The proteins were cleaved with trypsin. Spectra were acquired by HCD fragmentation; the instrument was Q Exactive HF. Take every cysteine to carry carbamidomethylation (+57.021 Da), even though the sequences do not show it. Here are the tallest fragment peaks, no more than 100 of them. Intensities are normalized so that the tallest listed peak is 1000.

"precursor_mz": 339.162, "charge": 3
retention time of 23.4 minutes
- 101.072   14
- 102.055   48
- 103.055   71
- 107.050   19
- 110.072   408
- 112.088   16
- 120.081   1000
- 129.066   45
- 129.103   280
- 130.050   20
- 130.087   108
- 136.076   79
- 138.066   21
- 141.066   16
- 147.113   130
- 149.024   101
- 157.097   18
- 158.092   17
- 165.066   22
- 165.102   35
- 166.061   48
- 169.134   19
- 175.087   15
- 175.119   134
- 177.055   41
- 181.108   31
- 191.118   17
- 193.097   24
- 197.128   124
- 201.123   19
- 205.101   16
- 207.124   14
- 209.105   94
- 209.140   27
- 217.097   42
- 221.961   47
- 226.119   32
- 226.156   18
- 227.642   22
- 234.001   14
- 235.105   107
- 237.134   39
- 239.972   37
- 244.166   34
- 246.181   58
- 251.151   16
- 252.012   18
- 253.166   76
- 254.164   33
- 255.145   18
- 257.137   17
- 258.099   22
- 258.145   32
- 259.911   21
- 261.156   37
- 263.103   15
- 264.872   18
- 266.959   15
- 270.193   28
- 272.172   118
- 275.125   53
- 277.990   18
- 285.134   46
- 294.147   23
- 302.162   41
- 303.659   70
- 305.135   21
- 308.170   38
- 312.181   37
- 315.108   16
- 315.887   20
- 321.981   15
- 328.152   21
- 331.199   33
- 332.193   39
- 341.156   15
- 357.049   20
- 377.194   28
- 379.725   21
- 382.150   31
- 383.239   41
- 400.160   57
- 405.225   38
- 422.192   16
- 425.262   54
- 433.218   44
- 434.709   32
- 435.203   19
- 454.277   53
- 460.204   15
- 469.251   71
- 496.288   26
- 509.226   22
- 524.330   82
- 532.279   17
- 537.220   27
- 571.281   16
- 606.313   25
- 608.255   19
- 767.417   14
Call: FDFHHANK
Match probability: 99%
Mods: none
Share of listed intensity explained: 46%
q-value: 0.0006
Measured neutral mass: 1014.464 Da
Annotated peaks:
ion	m/z
imm(H)	110.072
imm(F)	120.081
y1-H2O	129.103
y1-NH3	130.087
y1	147.113
a2	235.105
y2	261.156
b2	263.103
y5^2	303.659
y3	332.193
y6^2	377.194
DFH internal	400.160
FHH internal	422.192
y7^2	434.709
HHAN internal	460.204
y4	469.251
DFHH internal	537.220
y5	606.313